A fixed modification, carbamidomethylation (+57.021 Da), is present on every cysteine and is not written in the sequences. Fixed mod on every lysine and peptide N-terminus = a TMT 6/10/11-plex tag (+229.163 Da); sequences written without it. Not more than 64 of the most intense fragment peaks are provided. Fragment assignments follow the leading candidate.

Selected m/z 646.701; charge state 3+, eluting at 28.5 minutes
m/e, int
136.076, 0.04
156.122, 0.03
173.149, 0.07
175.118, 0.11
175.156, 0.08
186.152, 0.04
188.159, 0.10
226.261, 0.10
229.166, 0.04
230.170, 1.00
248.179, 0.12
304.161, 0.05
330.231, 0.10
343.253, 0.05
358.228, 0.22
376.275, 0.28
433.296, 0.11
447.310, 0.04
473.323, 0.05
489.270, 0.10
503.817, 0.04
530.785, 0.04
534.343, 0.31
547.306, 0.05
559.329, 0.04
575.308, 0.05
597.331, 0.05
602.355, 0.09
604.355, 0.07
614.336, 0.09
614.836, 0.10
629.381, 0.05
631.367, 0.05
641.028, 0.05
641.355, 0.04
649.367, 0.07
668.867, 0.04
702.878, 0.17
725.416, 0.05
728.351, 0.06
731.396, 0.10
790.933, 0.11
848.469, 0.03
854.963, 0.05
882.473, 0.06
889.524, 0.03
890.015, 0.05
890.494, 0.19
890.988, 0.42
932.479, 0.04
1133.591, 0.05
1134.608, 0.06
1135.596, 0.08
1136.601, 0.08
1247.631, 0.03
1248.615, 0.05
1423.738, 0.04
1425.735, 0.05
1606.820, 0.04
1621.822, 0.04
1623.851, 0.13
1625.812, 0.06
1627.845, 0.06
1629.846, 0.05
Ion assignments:
376.275 y1
447.310 y2
534.343 y3
649.367 y4
503.817 y5++
604.355 y7++
668.867 y8++
725.416 y9++
790.933 y10++
358.228 b1
489.270 b2
602.355 b3
731.396 b4
932.479 b6
702.878 b8++
631.367 y4-H2O
330.231 a1
641.028 p-NH3+++
230.170 intact tag
Proposed peptides:
1. QMLESNKDSAK | 0.99
Modifications: only the fixed ones; Chemical formula: C74[13C]12H147N18[15N]3O26S; Calculated monoisotopic mass: 1937.0860 Da; Intensity explained: 48%; From protein: AP-3 complex subunit beta-1 (AP3B1, O00203); Protein's organism: Homo sapiens

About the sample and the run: The sample originates from Homo sapiens. Recorded for this sample: strain: SaOS-2; material: osteosarcoma cells; tmt mix: MST4 overexpression and empty vector control, three replicates each. Proteins were digested with trypsin. The spectra come from Orbitrap Fusion, and fragmentation was by HCD.